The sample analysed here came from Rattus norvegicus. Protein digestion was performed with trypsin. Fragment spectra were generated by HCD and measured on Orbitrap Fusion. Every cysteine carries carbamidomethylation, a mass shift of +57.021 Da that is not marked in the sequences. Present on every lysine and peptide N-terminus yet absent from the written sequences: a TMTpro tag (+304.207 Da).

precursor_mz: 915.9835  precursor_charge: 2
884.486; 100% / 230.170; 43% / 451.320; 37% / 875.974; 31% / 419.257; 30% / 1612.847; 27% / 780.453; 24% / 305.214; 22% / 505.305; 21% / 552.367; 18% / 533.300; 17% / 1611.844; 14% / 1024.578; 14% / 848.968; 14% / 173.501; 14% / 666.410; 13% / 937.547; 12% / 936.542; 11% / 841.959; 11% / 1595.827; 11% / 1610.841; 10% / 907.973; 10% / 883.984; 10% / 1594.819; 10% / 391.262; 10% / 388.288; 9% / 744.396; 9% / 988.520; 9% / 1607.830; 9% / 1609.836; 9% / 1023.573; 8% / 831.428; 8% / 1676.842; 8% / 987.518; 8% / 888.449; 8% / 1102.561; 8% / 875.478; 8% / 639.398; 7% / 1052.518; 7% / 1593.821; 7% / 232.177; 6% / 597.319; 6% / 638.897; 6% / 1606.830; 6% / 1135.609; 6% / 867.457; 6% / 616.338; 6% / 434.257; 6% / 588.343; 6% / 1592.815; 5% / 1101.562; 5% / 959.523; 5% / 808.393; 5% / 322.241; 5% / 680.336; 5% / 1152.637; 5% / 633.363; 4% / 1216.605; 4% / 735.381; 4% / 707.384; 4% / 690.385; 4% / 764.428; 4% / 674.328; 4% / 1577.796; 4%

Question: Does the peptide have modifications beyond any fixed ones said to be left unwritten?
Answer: Yes, specifically oxidation on M3.

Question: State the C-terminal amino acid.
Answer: Lysine, symbol K.

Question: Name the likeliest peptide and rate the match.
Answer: NNM[Oxidation]QSGVNNTK
Conf.: 99%
Other contenders: n/a

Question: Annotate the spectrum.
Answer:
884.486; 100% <n/a> / 230.170; 43% <n/a> / 451.320; 37% <y1> / 875.974; 31% <n/a> / 419.257; 30% <b1> / 1612.847; 27% <n/a> / 780.453; 24% <y4> / 305.214; 22% <intact tag> / 505.305; 21% <a2> / 552.367; 18% <y2> / 533.300; 17% <b2> / 1611.844; 14% <n/a> / 1024.578; 14% <n/a> / 848.968; 14% <n/a> / 173.501; 14% <n/a> / 666.410; 13% <y3> / 937.547; 12% <y6+i> / 936.542; 11% <y6> / 841.959; 11% <n/a> / 1595.827; 11% <n/a> / 1610.841; 10% <n/a> / 907.973; 10% <n/a> / 883.984; 10% <prec-CH4SO²⁺> / 1594.819; 10% <n/a> / 391.262; 10% <a1> / 388.288; 9% <n/a> / 744.396; 9% <b4-CH4SO> / 988.520; 9% <b7-CH4SO+i> / 1607.830; 9% <n/a> / 1609.836; 9% <n/a> / 1023.573; 8% <y7> / 831.428; 8% <b5-CH4SO> / 1676.842; 8% <n/a> / 987.518; 8% <b7-CH4SO> / 888.449; 8% <b6-CH4SO> / 1102.561; 8% <n/a> / 875.478; 8% <n/a> / 639.398; 7% <n/a> / 1052.518; 7% <n/a> / 1593.821; 7% <n/a> / 232.177; 6% <n/a> / 597.319; 6% <n/a> / 638.897; 6% <n/a> / 1606.830; 6% <n/a> / 1135.609; 6% <n/a> / 867.457; 6% <n/a> / 616.338; 6% <b3-CH4SO> / 434.257; 6% <n/a> / 588.343; 6% <n/a> / 1592.815; 5% <n/a> / 1101.562; 5% <b8-CH4SO> / 959.523; 5% <n/a> / 808.393; 5% <b4> / 322.241; 5% <n/a> / 680.336; 5% <b3> / 1152.637; 5% <n/a> / 633.363; 4% <n/a> / 1216.605; 4% <n/a> / 735.381; 4% <n/a> / 707.384; 4% <n/a> / 690.385; 4% <n/a> / 764.428; 4% <n/a> / 674.328; 4% <n/a> / 1577.796; 4% <n/a>